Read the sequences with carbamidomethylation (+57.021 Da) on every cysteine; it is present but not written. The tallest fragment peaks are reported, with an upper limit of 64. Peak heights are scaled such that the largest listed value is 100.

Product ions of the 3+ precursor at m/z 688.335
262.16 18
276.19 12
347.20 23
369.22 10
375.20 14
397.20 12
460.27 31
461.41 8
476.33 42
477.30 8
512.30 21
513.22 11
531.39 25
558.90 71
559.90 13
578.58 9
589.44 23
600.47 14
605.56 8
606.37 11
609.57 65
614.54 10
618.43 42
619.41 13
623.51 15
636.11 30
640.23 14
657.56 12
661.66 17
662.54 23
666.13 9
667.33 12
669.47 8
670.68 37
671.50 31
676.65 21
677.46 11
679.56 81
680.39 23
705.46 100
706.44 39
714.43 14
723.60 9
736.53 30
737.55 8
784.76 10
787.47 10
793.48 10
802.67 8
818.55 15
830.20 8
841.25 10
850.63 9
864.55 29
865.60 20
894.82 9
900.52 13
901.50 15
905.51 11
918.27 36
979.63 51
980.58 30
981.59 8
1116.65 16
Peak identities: {"y(2) +TR": 276.19, "y(3) +A": 347.20, "y(4) +L": 460.27, "y(5) +A": 531.39, "y(6) +S": 618.43, "y(7) +S": 705.46, "y(8) +L": 818.55, "y(9) +S": 905.51, "y(18)^2+": 918.27, "b(12)^2+": 623.51, "b(14)^2+ +LS": 723.60, "b(16)^2+ +SA": 802.67, "b(14)-18^2+": 714.43, "b(16)-18^2+": 793.48, "y(4) M+1": 461.41, "y(6) M+1": 619.41, "y(7) M+1": 706.44}
Rank 1: IDTTNTHGTGCSLSSALATR, 90%
PTMs: only the fixed ones; Molecular formula: C82H139N27O33S; Matched intensity: 30%; Cleavages seen: 9 of 19; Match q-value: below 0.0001; Order taken from the database: I1-D2, T3-C11, T19-R20

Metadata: In terms of species, the sample is from Cutibacterium granulosum DSM 20700. Protein cleavage by trypsin. How were the spectra acquired? On Orbitrap Fusion Lumos, using CID. Low-resolution MS/MS; allow 0.5 m/z on fragment masses.